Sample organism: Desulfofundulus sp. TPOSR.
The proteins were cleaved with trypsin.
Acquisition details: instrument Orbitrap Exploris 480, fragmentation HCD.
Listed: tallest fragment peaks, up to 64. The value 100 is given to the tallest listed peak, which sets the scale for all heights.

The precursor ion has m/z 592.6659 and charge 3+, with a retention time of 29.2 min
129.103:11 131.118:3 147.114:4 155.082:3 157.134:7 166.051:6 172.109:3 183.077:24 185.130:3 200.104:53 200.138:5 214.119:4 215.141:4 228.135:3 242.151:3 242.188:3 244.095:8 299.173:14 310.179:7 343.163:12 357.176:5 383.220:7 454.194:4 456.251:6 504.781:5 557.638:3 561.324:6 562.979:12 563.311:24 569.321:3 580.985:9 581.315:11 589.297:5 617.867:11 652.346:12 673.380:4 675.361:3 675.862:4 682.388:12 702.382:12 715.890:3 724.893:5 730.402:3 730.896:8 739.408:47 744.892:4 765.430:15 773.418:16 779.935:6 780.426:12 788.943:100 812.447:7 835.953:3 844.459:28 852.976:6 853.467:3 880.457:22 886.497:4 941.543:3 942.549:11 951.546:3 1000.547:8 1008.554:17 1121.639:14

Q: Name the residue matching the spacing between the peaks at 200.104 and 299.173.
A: Measured gap 99.069 versus residue mass 99.068: a match to valine (V).

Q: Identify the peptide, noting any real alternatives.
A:
#1 AQVNEILKDIGREYK [confident]

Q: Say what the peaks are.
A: 147.114 -> y1, 310.179 -> y2, 652.346 -> y5, 765.430 -> y6, 383.220 -> y6^2, 880.457 -> y7, 1008.554 -> y8, 504.781 -> y8^2, 1121.639 -> y9, 561.324 -> y9^2, 617.867 -> y10^2, 682.388 -> y11^2, 739.408 -> y12^2, 788.943 -> y13^2, 852.976 -> y14^2, 200.104 -> b2, 299.173 -> b3, 129.103 -> y1-18, 673.380 -> y11-18^2, 730.402 -> y12-18^2, 730.896 -> y12-17^2, 779.935 -> y13-18^2, 780.426 -> y13-17^2, 844.459 -> y14-17^2, 183.077 -> b2-17, 172.109 -> a2, 214.119 -> VN internal, 228.135 -> QV internal, 242.188 -> LK internal, 244.095 -> NE internal, 343.163 -> VNE internal, 456.251 -> VNEI internal
Probably mixed in: AINLAIEDVAR/2 at m/z 592.84, with 185.130 -> b2, 589.297 -> y5, 702.382 -> y6, 773.418 -> y7, 1000.547 -> y9